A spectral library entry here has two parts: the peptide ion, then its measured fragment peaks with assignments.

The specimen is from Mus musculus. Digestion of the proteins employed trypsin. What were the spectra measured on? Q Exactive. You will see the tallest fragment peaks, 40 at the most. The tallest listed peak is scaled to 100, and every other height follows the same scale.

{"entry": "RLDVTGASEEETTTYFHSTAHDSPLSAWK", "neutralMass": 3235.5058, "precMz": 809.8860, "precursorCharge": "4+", "m_z": [102.055,110.071,129.102,136.075,147.112,159.091,259.092,311.145,333.191,385.221,585.332,642.354,685.394,686.420,701.394,713.392,782.416,788.427,800.429,901.474,903.447,929.465,953.557,1026.477,1031.459,1033.479,1040.500,1058.506,1103.603,1187.547,1295.722,1299.607,1436.681,1583.751,1746.809,1847.849,1948.896,2049.967,2178.994,2308.037], "height": [63,30,51,31,22,32,21,18,25,19,35,57,27,22,24,99,42,39,57,18,22,98,25,18,64,23,29,64,100,33,19,53,65,58,39,64,66,74,54,39], "ann": ["E immonium","H immonium","y1-H2O","Y immonium","y1","W immonium","int. EE","","y2","b3","b5","b6","a7","","y6","b7","b8-H2O","y7","b8","a9","y8","b9","","","","","y9","b10","","b11","","","y13","y14","y15","y16","y17","y18","y19","y20"]}
Confidence: secure

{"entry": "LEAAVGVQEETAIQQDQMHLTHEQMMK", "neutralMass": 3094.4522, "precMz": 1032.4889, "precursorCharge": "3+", "m_z": [101.071,129.102,215.139,242.150,243.133,258.107,272.123,314.170,357.212,371.191,385.207,537.249,541.296,666.286,803.356,904.401,940.498,941.488,945.553,1017.479,1091.479,1099.989,1154.549,1155.525,1164.509,1165.032,1220.055,1285.578,1298.075,1306.598,1528.628,1699.851,1767.749,1784.763,1897.863,1968.894,2069.957,2309.995,2612.168,2711.215], "height": [14,20,35,19,90,18,20,100,17,15,61,23,14,31,33,47,32,27,68,24,14,17,27,25,33,17,24,23,17,48,17,21,46,30,43,28,47,33,99,28], "ann": ["Q immonium","y1-H2O","a2","int. IQ","b2","int. QE","int. EAA","b3","a4","int. EAAV","b4","y4","b6","y5","y6","y7","","","","y8","y18-NH3^2+","y18^2+","y9","y19-H2O^2+","y19^2+","","y20-NH3^2+","y10","y22-NH3^2+","y22^2+","","","y14-NH3","y14","y15","y16","y17","y19-H2O","y22","y23"]}
Confidence: secure

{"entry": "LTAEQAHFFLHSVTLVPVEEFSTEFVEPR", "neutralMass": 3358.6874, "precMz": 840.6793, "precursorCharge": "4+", "m_z": [102.055,120.081,136.075,169.133,175.119,197.129,255.144,259.090,272.171,326.171,401.212,455.214,500.283,647.349,776.392,834.439,835.457,877.438,883.974,899.472,928.444,964.469,1061.053,1111.535,1125.573,1158.579,1364.659,1382.683,1463.739,1481.750,1548.764,1564.787,1582.797,1651.851,1677.864,1695.884,1767.964,1794.947,1795.921,1991.055], "height": [9,39,4,8,8,10,5,5,38,15,11,15,17,33,23,4,9,18,4,5,6,35,4,12,7,7,5,12,21,18,5,82,57,6,65,60,9,100,4,7], "ann": ["E immonium","F immonium","","","y1","b2-H2O","y2-NH3","int. EE","y2","int. PVE","y3","int. PVEE","y4","y5","y6","","","y7","","","","y8","","y9","","","b12-H2O","b12","b13-H2O","b13","","b14-H2O","b14","","b15-H2O","b15","","b16","","b18"]}
Confidence: secure

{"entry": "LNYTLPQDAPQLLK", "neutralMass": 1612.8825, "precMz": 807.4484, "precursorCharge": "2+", "m_z": [101.071,102.055,110.071,120.081,129.102,130.086,136.075,147.112,169.132,175.118,183.112,197.128,201.123,211.107,215.138,226.118,228.133,339.202,361.149,391.198,412.181,452.285,457.205,474.228,505.289,598.391,669.428,750.376,769.393,784.461,835.457,863.454,1009.569,1009.980,1122.660,1181.531,1223.705,1282.570,1614.776,1920.902], "height": [6,5,24,11,14,5,19,9,5,10,6,6,6,6,6,8,30,7,15,6,9,5,10,14,6,30,18,7,8,6,6,6,100,15,8,6,8,5,6,8], "ann": ["Q immonium","","","","y1-H2O","y1-NH3","Y immonium","y1","","","","int. TL-H2O","","b2-NH3","int. TL","int. PQ","b2","int. LPQ","","b3","int. PQDA","int. PQLL","","b4-H2O","y9^2+","y5","y6","","","y7","","","y9","","y10","","y11","","",""]}
Confidence: secure

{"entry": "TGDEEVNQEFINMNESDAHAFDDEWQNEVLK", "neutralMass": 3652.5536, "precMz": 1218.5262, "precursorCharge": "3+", "m_z": [129.102,147.112,243.108,245.075,259.091,260.196,274.102,359.264,372.151,374.117,385.133,403.145,496.163,514.175,532.185,586.233,602.348,613.243,631.255,856.326,873.353,916.479,1045.524,1073.958,1139.972,1160.555,1188.489,1197.493,1275.574,1327.575,1391.089,1422.648,1423.624,1493.673,1495.630,1504.119,2391.994,2505.081,2651.160,3023.278], "height": [15,22,24,27,19,20,49,16,25,29,25,32,17,43,67,15,18,23,35,17,22,16,25,19,15,31,17,23,19,20,24,24,15,57,15,17,100,89,60,51], "ann": ["y1-H2O","y1","int. NQ","int. DE","int. EE","y2","b3","y3","int. NQE","int. DEE","b4-H2O","b4","","b5-H2O","b5","","y5","b6-H2O","b6","b8-NH3","b8","y7","y8","y18^2+","","y9","","","y10","","y23^2+","y11","","y12","","","y20","y21","","y25"]}
Confidence: secure